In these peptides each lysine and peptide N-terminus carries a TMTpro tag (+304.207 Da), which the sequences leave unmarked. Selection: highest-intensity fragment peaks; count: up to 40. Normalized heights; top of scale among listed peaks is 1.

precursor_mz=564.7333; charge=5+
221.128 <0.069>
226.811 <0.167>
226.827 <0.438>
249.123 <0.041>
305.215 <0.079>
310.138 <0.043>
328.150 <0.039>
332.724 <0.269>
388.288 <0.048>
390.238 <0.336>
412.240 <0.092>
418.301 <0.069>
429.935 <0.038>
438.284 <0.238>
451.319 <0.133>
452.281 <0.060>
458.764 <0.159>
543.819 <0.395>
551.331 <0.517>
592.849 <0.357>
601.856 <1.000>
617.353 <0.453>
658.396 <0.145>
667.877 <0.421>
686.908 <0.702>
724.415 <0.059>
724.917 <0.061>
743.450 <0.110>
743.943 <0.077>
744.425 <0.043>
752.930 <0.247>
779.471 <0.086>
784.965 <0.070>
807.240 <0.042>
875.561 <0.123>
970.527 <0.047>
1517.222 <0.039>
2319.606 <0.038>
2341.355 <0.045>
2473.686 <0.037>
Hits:
- RSTILPETIGLTFAVHN[+0.9840]GRK: 98%
PTMs: deamidation on N17 | Share of listed intensity explained: 83% | Cleavages seen: 12 of 19 | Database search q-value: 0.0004 | Source protein: Small ribosomal subunit protein uS19 (rpsS, Q6MJ18) | Residues: 37-56 | Organism: Bdellovibrio bacteriovorus | Measured neutral mass: 2818.630 Da
Peaks accounted for: int. TF-CO (221.128); int. TF (249.123); intact tag (305.215); int. PET-H2O (310.138); int. PET (328.150); y3++ (332.724); y4++ (390.238); b5++ (438.284); y1+ (451.319); y5++ (458.764); y7++ (543.819); b7++ (551.331); b8-H2O++ (592.849); b8++ (601.856); y8++ (617.353); b9++ (658.396); y9++ (667.877); b10++ (686.908); y10++ (724.415); y10++ isotope (724.917); b11++ (743.450); y11++ (752.930); y4+ (779.471); b12-H2O++ (784.965); b5+ (875.561)

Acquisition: Protein digestion was performed with trypsin. Measurements were performed with Orbitrap Fusion Lumos as the instrument.